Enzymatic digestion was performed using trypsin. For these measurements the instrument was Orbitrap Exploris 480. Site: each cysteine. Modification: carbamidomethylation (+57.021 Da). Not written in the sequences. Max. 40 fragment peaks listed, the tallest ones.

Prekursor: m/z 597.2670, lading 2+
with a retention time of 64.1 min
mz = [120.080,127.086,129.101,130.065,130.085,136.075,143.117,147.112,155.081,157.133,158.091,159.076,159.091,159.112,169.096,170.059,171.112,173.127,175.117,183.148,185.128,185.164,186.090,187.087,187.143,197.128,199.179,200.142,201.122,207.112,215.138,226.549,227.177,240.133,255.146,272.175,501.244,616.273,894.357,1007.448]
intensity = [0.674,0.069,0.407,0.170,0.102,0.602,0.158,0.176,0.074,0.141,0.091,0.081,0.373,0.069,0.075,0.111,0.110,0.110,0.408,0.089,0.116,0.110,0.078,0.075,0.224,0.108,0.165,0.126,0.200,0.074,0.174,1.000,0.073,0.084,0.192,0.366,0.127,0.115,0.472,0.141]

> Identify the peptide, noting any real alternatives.
#1 WIYDDYYR, probability 0.99

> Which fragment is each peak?
| m/z | ion |
|---|---|
| 175.117 | y1 |
| 501.244 | y3 |
| 616.273 | y4 |
| 894.357 | y6 |
| 1007.448 | y7 |
| 158.091 | y1-NH3 |
| 272.175 | a2 |
| 136.075 | Y immonium |
| 159.091 | W immonium |